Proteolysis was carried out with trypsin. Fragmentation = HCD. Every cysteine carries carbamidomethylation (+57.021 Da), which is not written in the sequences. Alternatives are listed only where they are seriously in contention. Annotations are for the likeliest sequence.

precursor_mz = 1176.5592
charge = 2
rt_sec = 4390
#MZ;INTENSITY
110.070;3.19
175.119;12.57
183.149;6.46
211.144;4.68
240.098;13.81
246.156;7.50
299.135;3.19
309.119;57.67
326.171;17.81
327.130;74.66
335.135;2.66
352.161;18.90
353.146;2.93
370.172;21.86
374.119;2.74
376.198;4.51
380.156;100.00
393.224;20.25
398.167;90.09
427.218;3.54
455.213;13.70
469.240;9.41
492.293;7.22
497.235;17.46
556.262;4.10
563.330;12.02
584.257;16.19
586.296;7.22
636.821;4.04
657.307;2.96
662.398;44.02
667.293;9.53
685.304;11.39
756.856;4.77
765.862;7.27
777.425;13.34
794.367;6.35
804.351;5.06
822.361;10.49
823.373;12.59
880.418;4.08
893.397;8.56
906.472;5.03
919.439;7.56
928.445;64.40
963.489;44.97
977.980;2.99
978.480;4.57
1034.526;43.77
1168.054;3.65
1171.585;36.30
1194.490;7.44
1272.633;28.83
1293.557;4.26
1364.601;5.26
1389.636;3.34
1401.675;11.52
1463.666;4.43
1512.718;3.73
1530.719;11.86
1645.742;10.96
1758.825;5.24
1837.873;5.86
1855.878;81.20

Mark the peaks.
H immonium 110.070 | y1 175.119 | PL-CO internal 183.149 | PL internal 211.144 | b2 240.098 | y2 246.156 | a3 299.135 | b3-H2O 309.119 | PLD internal 326.171 | b3 327.130 | a4 370.172 | DEE internal 374.119 | y3-NH3 376.198 | b4-H2O 380.156 | y3 393.224 | b4 398.167 | PLDE internal 455.213 | a5 469.240 | y4 492.293 | b5 497.235 | y5 563.330 | PLDEE internal 584.257 | y11 2+ 586.296 | y12 2+ 636.821 | y6 662.398 | PLDEET internal 685.304 | y14-H2O 2+ 756.856 | y14 2+ 765.862 | y7 777.425 | y15 2+ 823.373 | y8 906.472 | y17-H2O 2+ 919.439 | y17 2+ 928.445 | y9 963.489 | y18 2+ 977.980 | y18 2+ M+1 978.480 | y10 1034.526 | p-NH3 2+ 1168.054 | y11 1171.585 | y12 1272.633 | b13 1389.636 | y13 1401.675 | y14-H2O 1512.718 | y14 1530.719 | y15 1645.742 | y16 1758.825 | y17-H2O 1837.873 | y17 1855.878

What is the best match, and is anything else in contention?
(pyro)-QQSAVPLDEETHAGEDVAVFAR [0.99]